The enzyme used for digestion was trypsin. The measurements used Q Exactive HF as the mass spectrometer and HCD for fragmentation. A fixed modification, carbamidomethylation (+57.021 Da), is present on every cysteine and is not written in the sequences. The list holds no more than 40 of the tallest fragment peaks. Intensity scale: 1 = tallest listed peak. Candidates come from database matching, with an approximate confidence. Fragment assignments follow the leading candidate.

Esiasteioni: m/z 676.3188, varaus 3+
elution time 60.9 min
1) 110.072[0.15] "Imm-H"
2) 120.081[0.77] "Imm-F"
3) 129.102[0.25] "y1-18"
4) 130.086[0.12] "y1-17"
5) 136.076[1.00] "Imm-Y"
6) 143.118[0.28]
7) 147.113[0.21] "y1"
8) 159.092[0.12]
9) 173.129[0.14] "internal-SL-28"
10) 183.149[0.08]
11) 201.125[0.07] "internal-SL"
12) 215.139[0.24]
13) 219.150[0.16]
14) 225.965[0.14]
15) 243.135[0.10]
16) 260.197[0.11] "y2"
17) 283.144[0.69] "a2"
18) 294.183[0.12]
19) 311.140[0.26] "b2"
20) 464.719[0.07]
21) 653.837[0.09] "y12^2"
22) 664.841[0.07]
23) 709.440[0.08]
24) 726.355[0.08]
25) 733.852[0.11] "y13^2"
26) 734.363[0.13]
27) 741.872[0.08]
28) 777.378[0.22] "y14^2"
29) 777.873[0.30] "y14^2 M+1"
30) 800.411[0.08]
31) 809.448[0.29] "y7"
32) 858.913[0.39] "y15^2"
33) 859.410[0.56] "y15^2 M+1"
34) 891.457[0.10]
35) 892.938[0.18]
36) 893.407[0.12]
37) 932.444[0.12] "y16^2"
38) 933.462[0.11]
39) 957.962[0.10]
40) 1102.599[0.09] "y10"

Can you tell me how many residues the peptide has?
The peptide has 17 residues.

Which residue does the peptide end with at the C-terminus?
K (lysine).

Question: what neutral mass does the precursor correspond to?
It is 2025.935 Da, since (m/z − 1.00728) × 3 gives that value.

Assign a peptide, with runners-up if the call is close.
  YFYSCGFGHVFSDSLLK, 99%

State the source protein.
Beta-carotene 15, 15-dioxygenase 2, like (bco2l, A0A8D3A574), residues 500 to 516 (not unique: other genes encoding it, 2).

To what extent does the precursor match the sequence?
Theory gives m/z 676.3171; the error is then +2.5 ppm.

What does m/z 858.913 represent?
The m/z 858.913 peak is y15^2, meaning the last 15 residues (YSCGFGHVFSDSLLK), charge 2+.